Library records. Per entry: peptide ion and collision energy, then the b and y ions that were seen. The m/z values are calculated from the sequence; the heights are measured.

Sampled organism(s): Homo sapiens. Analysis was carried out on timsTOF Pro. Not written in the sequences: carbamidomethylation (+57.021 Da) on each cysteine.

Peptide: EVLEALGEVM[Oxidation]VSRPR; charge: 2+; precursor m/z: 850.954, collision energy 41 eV
-----
mz: 272.172, int: 100.0 "y2"
mz: 471.245, int: 72.4 "b4"
mz: 542.282, int: 70.9 "b5"
mz: 428.273, int: 62.4 "y3"
mz: 655.366, int: 59.6 "b6"
mz: 712.388, int: 51.8 "b7"
mz: 515.305, int: 50.3 "y4"
mz: 229.118, int: 48.9 "b2"
mz: 1087.534, int: 48.2 "b10"
mz: 841.430, int: 41.1 "b8"
mz: 761.409, int: 36.2 "y6"
mz: 1159.625, int: 32.6 "y10"
mz: 860.477, int: 27.0 "y7"
mz: 989.520, int: 26.2 "y8"
mz: 1429.736, int: 23.4 "b13"
mz: 342.202, int: 19.2 "b3"
mz: 940.499, int: 19.2 "b9"
mz: 1046.541, int: 18.4 "y9"
mz: 614.373, int: 15.6 "y5"
mz: 1230.662, int: 7.8 "y11"
-----

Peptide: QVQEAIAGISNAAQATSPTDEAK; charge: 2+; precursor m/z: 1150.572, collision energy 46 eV
-----
mz: 669.357, int: 100.0 "b6"
mz: 747.352, int: 93.7 "y7"
mz: 556.273, int: 76.9 "b5"
mz: 740.394, int: 67.8 "b7"
mz: 660.320, int: 64.4 "y6"
mz: 797.415, int: 48.2 "b8"
mz: 462.219, int: 47.6 "y4"
mz: 997.531, int: 47.6 "b10"
mz: 1047.495, int: 47.6 "y10"
mz: 347.193, int: 46.9 "y3"
mz: 910.499, int: 44.1 "b9"
mz: 1560.750, int: 44.1 "y16"
mz: 848.400, int: 42.0 "y8"
mz: 1182.611, int: 37.8 "b12"
mz: 485.235, int: 35.0 "b4"
mz: 919.437, int: 33.6 "y9"
mz: 1111.574, int: 33.6 "b11"
mz: 1381.707, int: 32.2 "b14"
mz: 1303.612, int: 30.1 "y13"
mz: 1390.645, int: 29.4 "y14"
mz: 356.193, int: 28.7 "b3"
mz: 1253.648, int: 28.0 "b13"
mz: 1631.787, int: 25.2 "y17"
mz: 1503.729, int: 17.5 "y15"
mz: 1118.532, int: 16.1 "y11"
mz: 1553.792, int: 8.4 "b16"
mz: 1189.570, int: 7.7 "y12"
mz: 1452.744, int: 7.0 "b15"
-----

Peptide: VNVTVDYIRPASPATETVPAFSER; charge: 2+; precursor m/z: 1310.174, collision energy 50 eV
-----
mz: 906.468, int: 100.0 "y8"
mz: 414.235, int: 92.1 "b4"
mz: 805.420, int: 81.6 "y7"
mz: 391.194, int: 69.7 "y3"
mz: 706.352, int: 60.5 "y6"
mz: 1304.648, int: 31.6 "y12"
-----

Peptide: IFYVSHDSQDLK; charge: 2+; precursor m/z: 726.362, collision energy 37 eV
-----
mz: 424.223, int: 100.0 "b3"
mz: 260.197, int: 90.4 "y2"
mz: 261.160, int: 70.8 "b2"
mz: 1028.501, int: 70.2 "y9"
mz: 929.432, int: 56.2 "y8"
mz: 842.400, int: 44.9 "y7"
mz: 590.314, int: 39.9 "y5"
mz: 1305.611, int: 36.0 "b11"
mz: 523.292, int: 34.8 "b4"
mz: 503.282, int: 34.3 "y4"
mz: 747.382, int: 34.3 "b6"
mz: 610.324, int: 27.5 "b5"
mz: 705.341, int: 27.0 "y6"
mz: 1192.527, int: 26.4 "b10"
mz: 375.224, int: 24.7 "y3"
mz: 1338.632, int: 21.9 "y11"
mz: 1191.564, int: 13.5 "y10"
mz: 949.441, int: 6.2 "b8"
mz: 862.409, int: 5.6 "b7"
-----

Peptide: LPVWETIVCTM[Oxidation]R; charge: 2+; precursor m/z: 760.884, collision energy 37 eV
-----
mz: 682.301, int: 100.0 "y5"
mz: 795.385, int: 92.0 "y6"
mz: 726.382, int: 82.5 "b6"
mz: 310.213, int: 73.8 "b3"
mz: 896.433, int: 61.9 "y7"
mz: 839.466, int: 60.3 "b7"
mz: 496.292, int: 52.4 "b4"
mz: 423.202, int: 40.5 "y3"
mz: 322.154, int: 34.9 "y2"
mz: 625.334, int: 26.2 "b5"
mz: 1025.475, int: 23.8 "y8"
mz: 1310.623, int: 22.2 "y10"
mz: 1211.555, int: 16.7 "y9"
mz: 938.535, int: 10.3 "b8"
mz: 583.233, int: 9.5 "y4"
mz: 1199.613, int: 8.7 "b10"
-----

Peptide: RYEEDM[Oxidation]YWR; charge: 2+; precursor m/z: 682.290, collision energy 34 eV
-----
mz: 693.284, int: 100.0 "b5"
mz: 671.297, int: 50.0 "y4"
mz: 840.319, int: 41.6 "b6"
mz: 1003.383, int: 40.1 "b7"
mz: 524.262, int: 36.6 "y3"
mz: 361.198, int: 27.5 "y2"
mz: 578.257, int: 24.6 "b4"
-----

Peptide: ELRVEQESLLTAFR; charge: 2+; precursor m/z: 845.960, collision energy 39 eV
-----
mz: 607.356, int: 100.0 "y5"
mz: 1064.573, int: 78.2 "y9"
mz: 494.272, int: 75.9 "y4"
mz: 884.447, int: 59.8 "b7"
mz: 627.346, int: 54.0 "b5"
mz: 1084.563, int: 51.7 "b9"
mz: 399.235, int: 46.0 "b3"
mz: 755.405, int: 33.3 "b6"
mz: 971.479, int: 33.3 "b8"
mz: 807.472, int: 29.9 "y7"
mz: 1193.616, int: 16.1 "y10"
-----

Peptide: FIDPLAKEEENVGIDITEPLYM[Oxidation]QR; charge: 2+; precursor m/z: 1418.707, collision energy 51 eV
-----
mz: 823.413, int: 100.0 "y6"
mz: 952.456, int: 91.8 "y7"
mz: 586.324, int: 90.2 "b5"
mz: 613.276, int: 90.2 "y4"
mz: 1053.503, int: 80.3 "y8"
mz: 657.361, int: 55.8 "b6"
mz: 1043.541, int: 41.0 "b9"
mz: 1281.614, int: 19.7 "y10"
-----